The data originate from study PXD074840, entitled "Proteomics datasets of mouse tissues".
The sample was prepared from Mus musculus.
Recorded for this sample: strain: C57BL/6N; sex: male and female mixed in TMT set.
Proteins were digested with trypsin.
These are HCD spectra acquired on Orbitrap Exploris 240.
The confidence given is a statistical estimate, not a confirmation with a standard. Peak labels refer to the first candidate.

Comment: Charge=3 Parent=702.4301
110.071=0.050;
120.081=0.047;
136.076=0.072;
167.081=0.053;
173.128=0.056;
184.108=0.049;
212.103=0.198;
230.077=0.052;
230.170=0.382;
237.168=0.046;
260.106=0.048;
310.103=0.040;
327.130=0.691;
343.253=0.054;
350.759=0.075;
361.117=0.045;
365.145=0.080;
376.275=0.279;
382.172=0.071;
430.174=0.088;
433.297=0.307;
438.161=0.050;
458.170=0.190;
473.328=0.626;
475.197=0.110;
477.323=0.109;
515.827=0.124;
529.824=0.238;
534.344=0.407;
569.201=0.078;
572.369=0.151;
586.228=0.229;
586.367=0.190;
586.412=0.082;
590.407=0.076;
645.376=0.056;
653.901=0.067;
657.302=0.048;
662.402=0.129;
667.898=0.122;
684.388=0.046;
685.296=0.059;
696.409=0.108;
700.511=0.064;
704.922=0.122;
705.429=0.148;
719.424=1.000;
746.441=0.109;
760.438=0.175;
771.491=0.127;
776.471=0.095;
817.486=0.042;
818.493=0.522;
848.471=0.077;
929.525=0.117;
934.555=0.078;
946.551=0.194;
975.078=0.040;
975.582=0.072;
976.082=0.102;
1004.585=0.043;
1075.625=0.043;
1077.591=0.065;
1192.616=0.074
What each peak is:
376.275: y1
473.328: y2
237.168: y2^2+
586.412: y3
771.491: y5
934.555: y6
343.253: b1
700.511: b2
350.759: b2^2+
529.824: b5^2+
586.367: b6^2+
667.898: b7^2+
696.409: b8^2+
760.438: b9^2+
136.076: immonium Y
230.170: cleaved tag
Best hit: [TMT6plex]-LK[TMT6plex]PTC[Carbamidomethyl]LYGQLPK[TMT6plex] 99%
Mods: a TMT 6/10/11-plex tag on the N-terminus, a TMT 6/10/11-plex tag on K2, carbamidomethylation on C5 and a TMT 6/10/11-plex tag on K12
Chemical formula: C89[13C]12H168N19[15N]3O23S
Precursor error: -0.1 ppm
Share of listed intensity explained: 29%
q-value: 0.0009
Neutral mass: 2104.268 Da
Termini: one end was not made by the enzyme
Order not shown by the fragments: P3-C5